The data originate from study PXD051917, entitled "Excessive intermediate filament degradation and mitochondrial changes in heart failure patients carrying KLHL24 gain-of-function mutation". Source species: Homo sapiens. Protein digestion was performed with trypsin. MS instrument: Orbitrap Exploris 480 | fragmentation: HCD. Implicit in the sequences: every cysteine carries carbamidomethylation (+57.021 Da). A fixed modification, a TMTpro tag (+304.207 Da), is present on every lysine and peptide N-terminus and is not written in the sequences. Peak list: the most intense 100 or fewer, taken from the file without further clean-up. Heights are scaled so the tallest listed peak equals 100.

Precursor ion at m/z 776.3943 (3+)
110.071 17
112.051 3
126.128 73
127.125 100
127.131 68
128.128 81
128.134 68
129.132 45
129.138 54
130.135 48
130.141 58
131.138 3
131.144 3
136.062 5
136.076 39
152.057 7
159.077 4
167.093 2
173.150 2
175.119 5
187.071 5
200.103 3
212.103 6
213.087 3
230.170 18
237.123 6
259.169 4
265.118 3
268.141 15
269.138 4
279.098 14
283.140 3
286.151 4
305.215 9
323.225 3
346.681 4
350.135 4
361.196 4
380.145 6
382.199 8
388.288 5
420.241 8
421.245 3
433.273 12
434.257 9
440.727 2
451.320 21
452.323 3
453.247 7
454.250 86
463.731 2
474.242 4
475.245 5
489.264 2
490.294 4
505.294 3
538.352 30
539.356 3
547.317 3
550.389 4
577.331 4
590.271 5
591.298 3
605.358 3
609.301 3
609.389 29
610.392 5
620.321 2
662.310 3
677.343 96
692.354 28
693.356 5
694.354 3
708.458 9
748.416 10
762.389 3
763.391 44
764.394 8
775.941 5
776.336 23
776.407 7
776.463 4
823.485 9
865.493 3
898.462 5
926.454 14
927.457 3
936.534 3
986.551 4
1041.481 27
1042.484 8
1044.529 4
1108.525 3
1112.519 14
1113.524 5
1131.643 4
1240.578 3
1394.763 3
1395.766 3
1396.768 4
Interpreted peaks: 451.320 = y(1), 538.352 = y(2), 609.389 = y(3), 708.458 = y(4), 823.485 = y(5), 986.551 = y(6), 433.273 = b(1), 490.294 = b(2), 577.331 = b(3), 692.354 = b(4), 763.391 = b(5), 926.454 = b(6), 1041.481 = b(7), 1112.519 = b(8), 1240.578 = b(9), 898.462 = a(6), 350.135 = int(DAY), 380.145 = int(TYD), 136.076 = immonium Y, 305.215 = tag ion, 126.128 = tag reporter, 127.125 = tag reporter, 127.131 = tag reporter, 128.128 = tag reporter, 128.134 = tag reporter, 129.132 = tag reporter, 129.138 = tag reporter, 130.135 = tag reporter, 130.141 = tag reporter, 131.138 = tag reporter, 131.144 = tag reporter, 452.323 = y(1)+i, 539.356 = y(2)+i, 610.392 = y(3)+i, 693.356 = b(4)+i, 694.354 = b(4)+2i, 764.394 = b(5)+i, 927.457 = b(6)+i, 1042.484 = b(7)+i, 1113.524 = b(8)+i
Peptide call: QGSDAYDAQTYDVASK [0.99]
Modified residues: only the fixed ones
Chemical formula: C88[13C]14H157N21[15N]4O36
Theoretical neutral mass: 2326.1574 Da
Precursor error: +1.6 ppm
Intensity explained: 66%
Bond coverage: 15 of 15
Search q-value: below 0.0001
From protein: Midasin (MDN1, Q9NU22)
Residues: 5153-5168
Species: Homo sapiens
Order not shown by the fragments: none